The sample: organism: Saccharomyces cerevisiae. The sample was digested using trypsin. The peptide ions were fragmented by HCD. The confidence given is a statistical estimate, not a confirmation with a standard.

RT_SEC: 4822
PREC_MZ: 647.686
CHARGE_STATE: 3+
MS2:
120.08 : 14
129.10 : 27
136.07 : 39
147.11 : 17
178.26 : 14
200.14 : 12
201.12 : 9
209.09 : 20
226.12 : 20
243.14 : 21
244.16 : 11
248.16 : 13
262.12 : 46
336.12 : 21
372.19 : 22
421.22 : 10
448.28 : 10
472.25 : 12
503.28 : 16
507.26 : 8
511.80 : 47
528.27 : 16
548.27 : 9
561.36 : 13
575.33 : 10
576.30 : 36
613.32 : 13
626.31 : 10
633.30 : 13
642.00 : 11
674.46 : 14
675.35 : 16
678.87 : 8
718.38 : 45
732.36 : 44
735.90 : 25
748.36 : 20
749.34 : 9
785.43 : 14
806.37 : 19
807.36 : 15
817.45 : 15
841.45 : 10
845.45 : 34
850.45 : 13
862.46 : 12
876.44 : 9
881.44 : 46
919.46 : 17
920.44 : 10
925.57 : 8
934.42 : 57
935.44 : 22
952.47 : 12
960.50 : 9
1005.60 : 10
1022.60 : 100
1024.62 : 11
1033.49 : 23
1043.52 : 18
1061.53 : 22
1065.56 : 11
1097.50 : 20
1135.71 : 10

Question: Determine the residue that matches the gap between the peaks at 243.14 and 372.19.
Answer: Here the gap is 129.05, a match for glutamate (E) with its residue mass of 129.04.

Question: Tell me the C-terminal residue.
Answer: Lysine (K)

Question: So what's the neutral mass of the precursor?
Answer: The expression (m/z − 1.00728) × 3 evaluates to 1940.036 Da.

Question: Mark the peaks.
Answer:
1022.60,y9
511.80,y9++
136.07,Y immonium
129.10,y1-H2O
735.90,y13++
372.19,b3
243.14,b2
336.12,internal N[Deamidated]GY
226.12,b2-NH3
806.37,b7
919.46,b8
147.11,y1
503.28,y9-NH3++
674.46,y6
785.43,y14++
561.36,y5
248.16,y2
642.00,p-NH3+++
575.33,internal PNHLI
448.28,y4
841.45,y15-NH3++

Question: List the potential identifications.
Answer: NKEVN[Deamidated]GYIPNHLISLTK [good, 85%]

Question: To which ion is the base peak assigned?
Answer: The identity of the m/z 1022.60 peak is y9: the last 9 residues (PNHLISLTK), charge 1+.